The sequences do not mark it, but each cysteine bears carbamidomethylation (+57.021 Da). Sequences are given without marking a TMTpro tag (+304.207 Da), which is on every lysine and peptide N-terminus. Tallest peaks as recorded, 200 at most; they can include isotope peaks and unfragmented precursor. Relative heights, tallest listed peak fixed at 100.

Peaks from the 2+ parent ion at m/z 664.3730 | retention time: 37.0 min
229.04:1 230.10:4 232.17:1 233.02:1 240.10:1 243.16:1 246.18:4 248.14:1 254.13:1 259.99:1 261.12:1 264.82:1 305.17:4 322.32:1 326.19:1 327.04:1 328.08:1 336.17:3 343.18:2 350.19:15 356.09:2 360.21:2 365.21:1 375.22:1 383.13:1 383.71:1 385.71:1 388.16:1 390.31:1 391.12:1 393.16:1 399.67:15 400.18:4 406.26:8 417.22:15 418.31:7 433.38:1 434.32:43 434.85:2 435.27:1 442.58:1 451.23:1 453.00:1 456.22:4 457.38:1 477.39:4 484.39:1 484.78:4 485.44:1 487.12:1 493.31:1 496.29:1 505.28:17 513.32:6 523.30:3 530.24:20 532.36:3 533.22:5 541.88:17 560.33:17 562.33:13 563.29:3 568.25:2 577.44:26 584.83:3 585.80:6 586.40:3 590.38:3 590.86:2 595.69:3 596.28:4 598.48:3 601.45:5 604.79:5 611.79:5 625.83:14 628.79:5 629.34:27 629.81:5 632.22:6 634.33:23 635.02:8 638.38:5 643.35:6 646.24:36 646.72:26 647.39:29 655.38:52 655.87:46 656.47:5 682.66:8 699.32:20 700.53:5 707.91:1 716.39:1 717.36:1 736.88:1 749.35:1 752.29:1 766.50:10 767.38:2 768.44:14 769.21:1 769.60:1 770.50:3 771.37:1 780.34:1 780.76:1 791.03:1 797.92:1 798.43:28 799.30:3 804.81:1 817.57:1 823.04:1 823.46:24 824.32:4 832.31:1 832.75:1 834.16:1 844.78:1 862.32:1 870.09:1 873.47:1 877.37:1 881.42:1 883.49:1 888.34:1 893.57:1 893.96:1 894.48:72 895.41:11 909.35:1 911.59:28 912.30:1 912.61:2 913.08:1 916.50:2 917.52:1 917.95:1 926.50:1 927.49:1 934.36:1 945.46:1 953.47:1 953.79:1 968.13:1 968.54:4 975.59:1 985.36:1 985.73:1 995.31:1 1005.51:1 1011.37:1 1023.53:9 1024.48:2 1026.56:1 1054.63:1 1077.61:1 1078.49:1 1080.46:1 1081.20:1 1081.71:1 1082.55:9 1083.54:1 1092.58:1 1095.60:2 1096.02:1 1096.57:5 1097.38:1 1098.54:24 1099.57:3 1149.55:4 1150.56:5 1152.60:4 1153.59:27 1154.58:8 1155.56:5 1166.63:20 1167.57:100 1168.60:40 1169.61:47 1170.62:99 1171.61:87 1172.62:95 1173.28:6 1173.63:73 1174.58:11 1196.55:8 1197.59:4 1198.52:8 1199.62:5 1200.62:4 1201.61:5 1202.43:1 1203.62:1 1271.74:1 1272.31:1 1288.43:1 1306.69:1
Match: EAGHVIGNAR
Reliability: high
Mods: only the fixed ones; Formula: C50[13C]7H95N17[15N]2O17; Theoretical neutral mass: 1326.7329 Da; Precursor error: -1.1 ppm; Share of listed intensity explained: 32%; Backbone bonds with an ion: 9 of 9; Source protein: Aldehyde dehydrogenase in hypothetical Actinobacterial gene cluster (KY5_1407c, A0A291Q4K5); Position in protein: 71-80; Species: Streptomyces formicae; Order taken from the database: none
Assignments:
- y2 +AR, 246.18
- y4 +GN, 417.22
- y5 +I, 530.24
- y6 +V, 629.34
- y7 +H, 766.50
- y8 +G, 823.46
- y9 +A, 894.48
- b1 +E, 434.32
- b2 +A, 505.28
- b3 +G, 562.33
- b4 +H, 699.32
- b5 +V, 798.43
- b5^2, 399.67
- b6 +I, 911.59
- b7 +G, 968.54
- b8 +N, 1082.55
- b8^2, 541.88
- b9 +A, 1153.59
- b9^2, 577.44
- y3-NH3, 343.18
- y4-NH3, 400.18
- y5-NH3, 513.32
- a1, 406.26
- a2, 477.39
- prec-H2O^2, 655.38
- b3 13C, 563.29
- y7 13C, 767.38
- b5 13C, 799.30
- y8 13C, 824.32
- y9 13C, 895.41
- b8 13C, 1083.54
- b9 13C, 1154.58

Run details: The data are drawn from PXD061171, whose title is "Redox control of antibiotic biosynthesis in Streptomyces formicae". Species: Streptomyces formicae. enzyme=trypsin. Tandem mass spectra were obtained on Orbitrap Eclipse by means of CID fragmentation. MS2 resolution: low (0.5 m/z tolerance).